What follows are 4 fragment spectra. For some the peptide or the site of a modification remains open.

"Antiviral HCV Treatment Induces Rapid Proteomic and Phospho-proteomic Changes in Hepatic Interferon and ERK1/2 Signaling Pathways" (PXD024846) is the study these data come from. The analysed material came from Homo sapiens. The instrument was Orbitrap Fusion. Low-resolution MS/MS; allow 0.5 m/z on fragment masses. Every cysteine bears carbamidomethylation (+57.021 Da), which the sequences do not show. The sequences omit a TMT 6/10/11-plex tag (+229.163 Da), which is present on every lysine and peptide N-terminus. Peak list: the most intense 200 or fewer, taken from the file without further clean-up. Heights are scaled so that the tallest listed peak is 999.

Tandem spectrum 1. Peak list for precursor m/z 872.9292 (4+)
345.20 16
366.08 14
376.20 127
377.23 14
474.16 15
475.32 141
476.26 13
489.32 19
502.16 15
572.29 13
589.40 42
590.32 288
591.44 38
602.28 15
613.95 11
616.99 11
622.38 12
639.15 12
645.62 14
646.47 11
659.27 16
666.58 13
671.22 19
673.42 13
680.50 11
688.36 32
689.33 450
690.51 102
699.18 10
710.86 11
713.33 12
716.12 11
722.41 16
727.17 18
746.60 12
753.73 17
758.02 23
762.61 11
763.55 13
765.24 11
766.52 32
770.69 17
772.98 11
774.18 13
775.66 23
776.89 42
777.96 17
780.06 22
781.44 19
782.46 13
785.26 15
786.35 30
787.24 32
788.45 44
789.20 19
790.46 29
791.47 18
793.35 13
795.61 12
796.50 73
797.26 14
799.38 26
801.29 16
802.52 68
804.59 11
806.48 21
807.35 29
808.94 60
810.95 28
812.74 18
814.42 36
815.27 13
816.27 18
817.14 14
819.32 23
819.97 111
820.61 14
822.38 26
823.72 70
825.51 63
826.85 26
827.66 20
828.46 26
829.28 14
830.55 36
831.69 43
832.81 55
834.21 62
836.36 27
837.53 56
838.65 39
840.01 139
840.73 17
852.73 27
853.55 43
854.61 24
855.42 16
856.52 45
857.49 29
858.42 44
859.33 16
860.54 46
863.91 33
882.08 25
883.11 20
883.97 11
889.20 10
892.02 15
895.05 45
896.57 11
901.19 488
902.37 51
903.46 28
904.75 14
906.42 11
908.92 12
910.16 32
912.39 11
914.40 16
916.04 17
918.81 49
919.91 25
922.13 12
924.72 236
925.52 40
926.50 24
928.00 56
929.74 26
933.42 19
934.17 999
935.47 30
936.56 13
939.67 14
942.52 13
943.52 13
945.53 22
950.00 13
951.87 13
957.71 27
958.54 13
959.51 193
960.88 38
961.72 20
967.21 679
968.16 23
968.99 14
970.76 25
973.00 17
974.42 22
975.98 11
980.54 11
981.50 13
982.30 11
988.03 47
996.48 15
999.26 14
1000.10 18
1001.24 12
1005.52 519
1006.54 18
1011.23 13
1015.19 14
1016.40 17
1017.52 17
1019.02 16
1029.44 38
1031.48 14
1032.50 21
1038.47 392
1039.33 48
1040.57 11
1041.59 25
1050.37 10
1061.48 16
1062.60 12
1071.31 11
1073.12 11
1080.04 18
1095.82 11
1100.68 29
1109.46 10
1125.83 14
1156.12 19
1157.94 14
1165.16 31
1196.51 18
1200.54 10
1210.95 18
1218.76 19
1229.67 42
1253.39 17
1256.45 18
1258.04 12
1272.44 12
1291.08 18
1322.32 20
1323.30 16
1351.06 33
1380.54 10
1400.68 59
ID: EGHS[+79.9663]PEGSTVTYHLLGPQEEGEGVVDVK [weak]; alternatively EGHSPEGS[+79.9663]TVTYHLLGPQEEGEGVVDVK [very weak]; alternatively EGHSPEGSTVT[+79.9663]YHLLGPQEEGEGVVDVK [very weak]; alternatively EGHSPEGST[+79.9663]VTYHLLGPQEEGEGVVDVK [very weak]
Localization is not certain.
Species: Homo sapiens | Neutral mass: 3487.688 Da
Peaks accounted for (first sequence):
m/z 376.20: y1
m/z 377.23: y1+i
m/z 475.32: y2
m/z 476.26: y2+i
m/z 590.32: y3
m/z 591.44: y3+i
m/z 689.33: y4
m/z 690.51: y4+i
m/z 788.45: y5
m/z 819.97: b20(3+)
m/z 901.19: b23(3+)
m/z 934.17: b24(3+)
m/z 959.51: b15(2+)
m/z 967.21: b25(3+)
m/z 974.42: y7
m/z 1005.52: b26(3+)
m/z 1038.47: b27(3+) or y27-H2O(3+)

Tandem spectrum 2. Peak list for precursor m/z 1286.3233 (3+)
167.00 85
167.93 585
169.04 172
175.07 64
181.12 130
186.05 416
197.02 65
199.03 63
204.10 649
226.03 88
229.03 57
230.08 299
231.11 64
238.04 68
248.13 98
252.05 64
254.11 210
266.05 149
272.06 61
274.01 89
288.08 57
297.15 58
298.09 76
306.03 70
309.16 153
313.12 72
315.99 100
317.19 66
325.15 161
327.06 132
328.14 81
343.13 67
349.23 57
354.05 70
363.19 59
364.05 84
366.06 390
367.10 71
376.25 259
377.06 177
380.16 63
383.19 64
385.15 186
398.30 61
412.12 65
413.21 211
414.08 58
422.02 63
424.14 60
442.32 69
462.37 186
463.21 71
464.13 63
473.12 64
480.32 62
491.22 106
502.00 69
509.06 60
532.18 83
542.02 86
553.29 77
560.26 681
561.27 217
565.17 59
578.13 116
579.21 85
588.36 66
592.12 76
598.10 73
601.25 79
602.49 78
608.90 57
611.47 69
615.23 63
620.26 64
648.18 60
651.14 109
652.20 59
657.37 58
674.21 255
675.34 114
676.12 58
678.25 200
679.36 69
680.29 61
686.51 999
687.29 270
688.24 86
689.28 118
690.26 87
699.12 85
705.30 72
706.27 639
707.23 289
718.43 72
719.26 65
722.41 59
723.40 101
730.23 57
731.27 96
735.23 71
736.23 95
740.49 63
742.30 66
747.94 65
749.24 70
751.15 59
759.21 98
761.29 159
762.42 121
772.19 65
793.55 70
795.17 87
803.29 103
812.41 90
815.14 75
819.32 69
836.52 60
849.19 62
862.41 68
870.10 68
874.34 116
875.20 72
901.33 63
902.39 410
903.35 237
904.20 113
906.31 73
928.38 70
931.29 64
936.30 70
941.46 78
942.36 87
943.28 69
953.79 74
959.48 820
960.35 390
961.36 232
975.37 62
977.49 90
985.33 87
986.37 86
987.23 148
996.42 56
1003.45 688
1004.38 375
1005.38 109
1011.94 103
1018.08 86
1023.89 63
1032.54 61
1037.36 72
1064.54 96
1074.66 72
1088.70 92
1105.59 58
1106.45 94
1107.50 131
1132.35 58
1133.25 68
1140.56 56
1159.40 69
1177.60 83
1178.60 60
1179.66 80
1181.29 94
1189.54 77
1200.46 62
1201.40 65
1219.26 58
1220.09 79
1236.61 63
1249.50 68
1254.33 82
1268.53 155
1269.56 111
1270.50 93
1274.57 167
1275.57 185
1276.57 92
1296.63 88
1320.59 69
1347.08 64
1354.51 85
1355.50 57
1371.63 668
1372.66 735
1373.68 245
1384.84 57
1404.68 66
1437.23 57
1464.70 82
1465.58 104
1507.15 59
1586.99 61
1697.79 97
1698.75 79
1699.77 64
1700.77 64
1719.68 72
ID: SSSSQPVTPVS[+79.9663]PVWSPGVAPTQPPAFPTSNPSK [moderate]; alternatively SSSSQPVTPVSPVWS[+79.9663]PGVAPTQPPAFPTSNPSK [very weak]
Localization is not certain.
Species: Homo sapiens | Neutral mass: 3855.948 Da
Peaks accounted for (first sequence):
m/z 376.25: y1
m/z 491.22: b3
m/z 560.26: y3
m/z 561.27: y3+i
m/z 578.13: b4
m/z 674.21: y4
m/z 675.34: y4+i
m/z 678.25: a5
m/z 686.51: y11(2+)
m/z 689.28: b5-NH3
m/z 706.27: b5
m/z 707.23: b5+i
m/z 761.29: y5
m/z 803.29: b6
m/z 862.41: y6
m/z 902.39: b7
m/z 903.35: b7+i
m/z 941.46: y7-H2O
m/z 959.48: y7
m/z 960.35: y7+i
m/z 1003.45: b8
m/z 1004.38: b8+i
m/z 1011.94: y18(2+)
m/z 1106.45: y8
m/z 1177.60: y9
m/z 1178.60: y9+i
m/z 1268.53: b11-H3PO4
m/z 1269.56: b11-H3PO4+i
m/z 1274.57: y10
m/z 1371.63: y11
m/z 1464.70: b13-H3PO4
m/z 1697.79: y14
m/z 1698.75: y14+i

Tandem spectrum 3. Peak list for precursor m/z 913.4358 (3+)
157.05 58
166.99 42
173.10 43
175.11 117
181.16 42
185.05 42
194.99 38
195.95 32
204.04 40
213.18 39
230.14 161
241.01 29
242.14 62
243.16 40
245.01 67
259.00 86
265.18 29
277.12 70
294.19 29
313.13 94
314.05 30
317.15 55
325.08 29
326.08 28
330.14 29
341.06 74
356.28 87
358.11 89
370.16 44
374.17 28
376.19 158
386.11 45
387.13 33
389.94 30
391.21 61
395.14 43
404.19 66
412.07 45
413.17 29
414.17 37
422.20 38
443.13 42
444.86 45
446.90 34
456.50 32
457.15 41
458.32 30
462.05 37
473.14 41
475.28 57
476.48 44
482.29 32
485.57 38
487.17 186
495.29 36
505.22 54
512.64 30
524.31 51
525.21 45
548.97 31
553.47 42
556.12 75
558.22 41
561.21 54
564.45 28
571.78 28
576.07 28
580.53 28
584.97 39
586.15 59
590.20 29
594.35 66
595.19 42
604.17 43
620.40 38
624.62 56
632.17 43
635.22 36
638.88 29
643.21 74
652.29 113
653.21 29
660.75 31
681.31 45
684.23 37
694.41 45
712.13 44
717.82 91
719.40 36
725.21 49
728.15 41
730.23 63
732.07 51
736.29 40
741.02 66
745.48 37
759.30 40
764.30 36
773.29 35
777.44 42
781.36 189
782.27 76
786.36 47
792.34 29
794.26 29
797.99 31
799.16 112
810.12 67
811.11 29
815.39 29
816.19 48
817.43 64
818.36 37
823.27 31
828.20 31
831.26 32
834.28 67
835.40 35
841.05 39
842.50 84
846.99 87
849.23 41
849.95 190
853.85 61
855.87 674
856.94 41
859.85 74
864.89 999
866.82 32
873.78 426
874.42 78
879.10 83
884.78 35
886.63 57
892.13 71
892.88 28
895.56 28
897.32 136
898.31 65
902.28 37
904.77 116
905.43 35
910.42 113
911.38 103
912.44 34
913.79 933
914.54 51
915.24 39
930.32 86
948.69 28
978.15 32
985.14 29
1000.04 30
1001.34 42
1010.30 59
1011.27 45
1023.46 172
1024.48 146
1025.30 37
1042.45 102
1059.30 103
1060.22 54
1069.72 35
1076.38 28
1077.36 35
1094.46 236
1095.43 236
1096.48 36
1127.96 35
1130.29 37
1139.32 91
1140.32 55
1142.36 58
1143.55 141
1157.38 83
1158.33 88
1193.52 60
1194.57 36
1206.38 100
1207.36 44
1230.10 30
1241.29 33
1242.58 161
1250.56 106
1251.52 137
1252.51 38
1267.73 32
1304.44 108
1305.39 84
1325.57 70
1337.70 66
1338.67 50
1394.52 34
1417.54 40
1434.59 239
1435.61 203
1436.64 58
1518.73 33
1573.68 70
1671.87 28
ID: QES[+79.9663]SSSLEM[+15.9949]PSGVALEEGAHVLR [moderate]; alternatively QESS[+79.9663]SSLEM[+15.9949]PSGVALEEGAHVLR [very weak]; alternatively QESSS[+79.9663]SLEM[+15.9949]PSGVALEEGAHVLR [very weak]
Localization is not certain.
Species: Homo sapiens | Neutral mass: 2737.286 Da
Peaks accounted for (first sequence):
m/z 175.11: y1
m/z 330.14: a1
m/z 358.11: b1
m/z 487.17: b2
m/z 524.31: y4
m/z 643.21: b4-H3PO4
m/z 652.29: y6
m/z 653.21: y6+i
m/z 717.82: y14(2+)
m/z 730.23: b5-H3PO4
m/z 781.36: y7
m/z 782.27: y7+i
m/z 828.20: b5
m/z 846.99: y16-H2O(2+)
m/z 855.87: y16(2+)
m/z 897.32: b6-H2O
m/z 910.42: y8
m/z 930.32: b16-H3PO4(2+) or b7-H3PO4
m/z 1023.46: y9
m/z 1059.30: b19-H3PO4(2+) or b8-H3PO4
m/z 1094.46: y10
m/z 1139.32: b8-H2O
m/z 1140.32: b8-H2O+i
m/z 1157.38: b8
m/z 1193.52: y11
m/z 1194.57: y11+i
m/z 1206.38: b9-H3PO4
m/z 1207.36: b9-H3PO4+i
m/z 1250.56: y12
m/z 1304.44: b9
m/z 1305.39: b9+i
m/z 1337.70: y13
m/z 1338.67: y13+i
m/z 1434.59: y14
m/z 1435.61: y14+i

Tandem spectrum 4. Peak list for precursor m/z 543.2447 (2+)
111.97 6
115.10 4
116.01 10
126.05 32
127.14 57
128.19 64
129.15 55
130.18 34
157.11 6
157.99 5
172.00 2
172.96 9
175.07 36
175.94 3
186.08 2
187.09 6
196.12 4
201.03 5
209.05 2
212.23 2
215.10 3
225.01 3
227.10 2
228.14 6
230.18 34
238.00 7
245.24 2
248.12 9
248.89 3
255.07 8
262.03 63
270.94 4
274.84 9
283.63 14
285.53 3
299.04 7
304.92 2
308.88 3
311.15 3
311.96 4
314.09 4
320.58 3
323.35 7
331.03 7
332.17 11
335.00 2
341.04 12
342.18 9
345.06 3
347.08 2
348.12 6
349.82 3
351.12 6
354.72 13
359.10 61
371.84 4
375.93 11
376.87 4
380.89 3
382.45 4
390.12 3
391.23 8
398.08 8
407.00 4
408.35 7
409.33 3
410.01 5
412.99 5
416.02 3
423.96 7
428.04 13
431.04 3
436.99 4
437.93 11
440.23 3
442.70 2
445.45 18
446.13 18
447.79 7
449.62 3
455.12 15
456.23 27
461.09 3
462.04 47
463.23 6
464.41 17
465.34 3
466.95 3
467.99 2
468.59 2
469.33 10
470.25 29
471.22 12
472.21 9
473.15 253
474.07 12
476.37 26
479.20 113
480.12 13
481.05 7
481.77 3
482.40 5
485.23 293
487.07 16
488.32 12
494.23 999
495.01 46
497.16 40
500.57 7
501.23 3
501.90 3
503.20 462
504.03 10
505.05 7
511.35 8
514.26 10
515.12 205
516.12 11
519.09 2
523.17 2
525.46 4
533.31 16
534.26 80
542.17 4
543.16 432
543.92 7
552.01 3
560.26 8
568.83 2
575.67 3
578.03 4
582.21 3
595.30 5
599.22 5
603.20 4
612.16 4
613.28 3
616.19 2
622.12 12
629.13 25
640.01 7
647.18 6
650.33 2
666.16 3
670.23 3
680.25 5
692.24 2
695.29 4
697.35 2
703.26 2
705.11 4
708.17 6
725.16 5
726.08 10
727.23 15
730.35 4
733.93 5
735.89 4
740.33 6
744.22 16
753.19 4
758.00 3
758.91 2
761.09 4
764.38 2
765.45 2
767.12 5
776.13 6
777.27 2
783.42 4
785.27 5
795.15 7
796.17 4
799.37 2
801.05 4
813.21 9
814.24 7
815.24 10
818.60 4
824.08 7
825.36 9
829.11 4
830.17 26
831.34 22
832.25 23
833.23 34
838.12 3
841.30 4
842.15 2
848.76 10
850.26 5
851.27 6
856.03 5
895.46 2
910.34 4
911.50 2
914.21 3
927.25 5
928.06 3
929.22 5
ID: ESS[+79.9663]PNSR [moderate]; alternatively ESSPNS[+79.9663]R [very weak]
Localization is not certain.
Species: Homo sapiens | Neutral mass: 1084.475 Da
Peaks accounted for (first sequence):
m/z 175.07: y1
m/z 262.03: y2
m/z 456.23: y4-NH3
m/z 473.15: y4
m/z 474.07: y4+i
m/z 494.23: prec-H3PO4(2+)
m/z 515.12: b3-H3PO4
m/z 516.12: b3-H3PO4+i
m/z 534.26: prec-H2O(2+)
m/z 629.13: y6-H3PO4